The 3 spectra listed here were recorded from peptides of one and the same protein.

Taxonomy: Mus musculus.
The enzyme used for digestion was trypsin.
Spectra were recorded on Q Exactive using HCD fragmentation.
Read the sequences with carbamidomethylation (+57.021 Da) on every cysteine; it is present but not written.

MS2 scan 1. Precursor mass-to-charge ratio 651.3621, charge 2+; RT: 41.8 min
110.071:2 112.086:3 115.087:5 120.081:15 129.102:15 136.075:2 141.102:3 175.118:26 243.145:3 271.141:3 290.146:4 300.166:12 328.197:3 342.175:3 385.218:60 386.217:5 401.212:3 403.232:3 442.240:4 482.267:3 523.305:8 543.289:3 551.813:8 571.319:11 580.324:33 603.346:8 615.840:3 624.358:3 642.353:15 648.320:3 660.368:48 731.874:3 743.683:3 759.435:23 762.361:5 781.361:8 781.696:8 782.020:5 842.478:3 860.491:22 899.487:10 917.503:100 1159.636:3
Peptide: AAK[GG]GTVGSILDR (confidence 99%)
Ion assignments:
- R-NH3 immonium, 112.09
- a2, 115.09
- y1, 175.12
- y2, 290.15
- K[GG]G internal, 300.17
- b3, 385.22
- K[GG]GT internal, 401.21
- y3, 403.23
- b4, 442.24
- b5, 543.29
- y10-H2O(2+), 571.32
- y10(2+), 580.32
- y5, 603.35
- y11(2+), 615.84
- b6, 642.35
- y6, 660.37
- y7, 759.44
- y8-H2O, 842.48
- y8, 860.49
- b9, 899.49
- y9, 917.50
- y10, 1159.64

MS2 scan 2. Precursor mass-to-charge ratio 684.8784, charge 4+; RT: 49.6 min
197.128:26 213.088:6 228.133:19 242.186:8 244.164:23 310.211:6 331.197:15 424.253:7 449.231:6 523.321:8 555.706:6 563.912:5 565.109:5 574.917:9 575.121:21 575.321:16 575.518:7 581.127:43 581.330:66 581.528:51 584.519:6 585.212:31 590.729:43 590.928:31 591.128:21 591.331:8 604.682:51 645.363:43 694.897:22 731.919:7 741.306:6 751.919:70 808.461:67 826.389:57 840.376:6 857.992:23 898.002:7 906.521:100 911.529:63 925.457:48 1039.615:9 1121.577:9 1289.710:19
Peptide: LKPDEGGEVPVLNVSYKPQK[GG]ISPK (confidence 98%)
Ion assignments:
- VP internal, 197.13
- PD internal, 213.09
- LN internal, 228.13
- b2, 242.19
- y2, 244.16
- PVL internal, 310.21
- y3, 331.20
- PVLN internal, 424.25
- PVLNV internal, 523.32
- PDEGGE internal, 585.21
- y15(3+), 604.68
- y10(2+), 645.36
- y11(2+), 694.90
- y12(2+), 751.92
- y13(2+), 808.46
- b8, 826.39
- y14(2+), 857.99
- y15-NH3(2+), 898.00
- y15(2+), 906.52
- y7, 911.53
- b9, 925.46
- y8, 1039.62
- b11, 1121.58
- y10, 1289.71

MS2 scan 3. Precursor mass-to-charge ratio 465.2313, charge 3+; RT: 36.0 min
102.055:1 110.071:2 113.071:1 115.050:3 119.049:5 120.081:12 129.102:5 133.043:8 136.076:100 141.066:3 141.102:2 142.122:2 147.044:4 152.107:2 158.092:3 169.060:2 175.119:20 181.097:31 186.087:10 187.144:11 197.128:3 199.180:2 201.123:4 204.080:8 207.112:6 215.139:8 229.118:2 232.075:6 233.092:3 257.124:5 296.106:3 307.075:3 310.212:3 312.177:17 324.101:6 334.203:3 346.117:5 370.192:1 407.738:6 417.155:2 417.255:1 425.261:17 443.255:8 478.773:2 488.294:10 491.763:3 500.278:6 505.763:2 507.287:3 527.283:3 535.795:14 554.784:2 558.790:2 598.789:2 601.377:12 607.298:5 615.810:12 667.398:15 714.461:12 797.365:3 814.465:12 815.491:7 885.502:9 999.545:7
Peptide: YCANAFK[GG]LHR (confidence 99%)
Ion assignments:
- H immonium, 110.07
- F immonium, 120.08
- C(cam) immonium, 133.04
- Y immonium, 136.08
- y1-NH3, 158.09
- y1, 175.12
- AN internal, 186.09
- CA-CO internal, 204.08
- CA internal, 232.08
- ANA internal, 257.12
- a2, 296.11
- y2, 312.18
- b2, 324.10
- y4(2+), 334.20
- CAN internal, 346.12
- y5(2+), 407.74
- CANA internal, 417.16
- y3, 425.26
- y6(2+), 443.26
- y7-NH3(2+), 491.76
- y7(2+), 500.28
- y8-NH3(2+), 527.28
- y8(2+), 535.80
- y9-NH3(2+), 607.30
- y9(2+), 615.81
- y4, 667.40
- y5, 814.47
- y6, 885.50
- y7, 999.55

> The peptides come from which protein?
ATP-binding cassette sub-family E member 1 (Abce1, P61222).

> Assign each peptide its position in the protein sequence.
YCANAFKLHR (87-96), AAKGTVGSILDR (179-190), LKPDEGGEVPVLNVSYKPQKISPK (396-419).

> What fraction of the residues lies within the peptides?
The coverage comes to 46 of 599 residues, or 8%.